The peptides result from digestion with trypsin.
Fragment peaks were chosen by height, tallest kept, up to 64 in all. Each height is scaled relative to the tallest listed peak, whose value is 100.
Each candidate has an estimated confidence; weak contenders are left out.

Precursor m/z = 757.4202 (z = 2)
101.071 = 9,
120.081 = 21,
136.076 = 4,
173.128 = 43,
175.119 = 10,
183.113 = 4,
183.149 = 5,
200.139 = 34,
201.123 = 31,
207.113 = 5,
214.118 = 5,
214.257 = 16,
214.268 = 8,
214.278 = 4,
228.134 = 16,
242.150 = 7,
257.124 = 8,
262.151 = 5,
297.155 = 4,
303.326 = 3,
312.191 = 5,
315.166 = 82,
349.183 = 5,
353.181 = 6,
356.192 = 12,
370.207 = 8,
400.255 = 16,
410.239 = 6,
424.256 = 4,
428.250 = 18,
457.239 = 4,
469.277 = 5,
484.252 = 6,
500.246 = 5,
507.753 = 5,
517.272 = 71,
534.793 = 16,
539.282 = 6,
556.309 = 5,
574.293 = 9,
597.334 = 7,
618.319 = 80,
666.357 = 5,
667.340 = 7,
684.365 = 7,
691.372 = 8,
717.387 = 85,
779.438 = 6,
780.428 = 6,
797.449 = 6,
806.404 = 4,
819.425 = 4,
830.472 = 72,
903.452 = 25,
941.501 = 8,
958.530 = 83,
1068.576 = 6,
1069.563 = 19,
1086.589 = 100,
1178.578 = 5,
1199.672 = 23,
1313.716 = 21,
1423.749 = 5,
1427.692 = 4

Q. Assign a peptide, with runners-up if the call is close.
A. {"TVNIQQLVTPASSR": 0.99}

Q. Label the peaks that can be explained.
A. 101.071 = immonium Q; 173.128 = a2; 175.119 = y1; 183.113 = b2-H2O; 200.139 = internal NI-CO; 201.123 = b2; 214.118 = internal VN; 228.134 = internal NI; 242.150 = internal IQ; 257.124 = internal QQ; 262.151 = y2; 297.155 = b3-H2O; 315.166 = b3; 349.183 = y3; 356.192 = internal NIQ; 370.207 = internal IQQ; 400.255 = a4; 410.239 = b4-H2O; 428.250 = b4; 469.277 = internal QQLV; 484.252 = internal NIQQ; 500.246 = y5-NH3; 517.272 = y5; 534.793 = y10-H2O++; 539.282 = b5-NH3; 556.309 = b5; 618.319 = y6; 666.357 = b6-H2O; 667.340 = b6-NH3; 684.365 = b6; 717.387 = y7; 779.438 = b7-H2O; 780.428 = b7-NH3; 797.449 = b7; 830.472 = y8; 941.501 = y9-NH3; 958.530 = y9; 1068.576 = y10-H2O; 1069.563 = y10-NH3; 1086.589 = y10; 1199.672 = y11; 1313.716 = y12

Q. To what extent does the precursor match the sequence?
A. Calculated m/z: 757.4203; error: -0.1 ppm.

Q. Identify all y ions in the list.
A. y1, y2, y3, y5, y6, y7, y8, y9, y10, y11 and y12.